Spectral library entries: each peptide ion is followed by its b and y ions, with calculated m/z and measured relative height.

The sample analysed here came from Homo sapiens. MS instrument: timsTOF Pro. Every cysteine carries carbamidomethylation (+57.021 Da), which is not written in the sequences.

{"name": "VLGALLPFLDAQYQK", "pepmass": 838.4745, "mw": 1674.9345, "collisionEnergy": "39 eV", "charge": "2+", "ions": {"1109.563": [100, "y9"],"454.302": [73, "b5"],"752.357": [47, "y6"],"637.330": [37, "y5"],"567.386": [34, "b6"],"341.218": [34, "b4"],"1012.510": [34, "y8"],"1335.731": [34, "y11"],"865.441": [29, "y7"],"270.181": [15, "b3"],"1463.789": [13, "y13"],"438.235": [5, "y3"],"1222.647": [4, "y10"]}}

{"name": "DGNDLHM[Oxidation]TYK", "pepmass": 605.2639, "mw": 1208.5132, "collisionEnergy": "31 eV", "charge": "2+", "ions": {"411.224": [100, "y3"],"402.126": [84, "b4"],"695.318": [75, "y5"],"900.352": [74, "b8"],"808.402": [69, "y6"],"923.429": [66, "y7"],"558.259": [62, "y4"],"799.304": [61, "b7"],"652.269": [42, "b6"]}}

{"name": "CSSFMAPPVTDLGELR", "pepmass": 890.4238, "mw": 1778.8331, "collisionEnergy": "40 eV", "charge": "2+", "ions": {"587.351": [100, "y5"],"1096.600": [81, "y10"],"474.267": [78, "y4"],"684.248": [71, "b6"],"482.170": [56, "b4"],"613.211": [44, "b5"],"1167.637": [42, "y11"],"999.547": [32, "y9"],"702.378": [31, "y6"],"977.422": [26, "b9"],"1298.677": [22, "y12"],"781.301": [19, "b7"],"803.426": [17, "y7"],"1445.746": [17, "y13"]}}

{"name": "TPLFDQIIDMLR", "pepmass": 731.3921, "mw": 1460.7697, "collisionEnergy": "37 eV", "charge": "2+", "ions": {"534.270": [100, "y4"],"312.192": [97, "b3"],"888.497": [89, "y7"],"760.439": [83, "y6"],"1003.524": [83, "y8"],"647.354": [80, "y5"],"459.260": [69, "b4"],"419.243": [59, "y3"],"1150.593": [49, "y9"],"1263.677": [45, "y10"]}}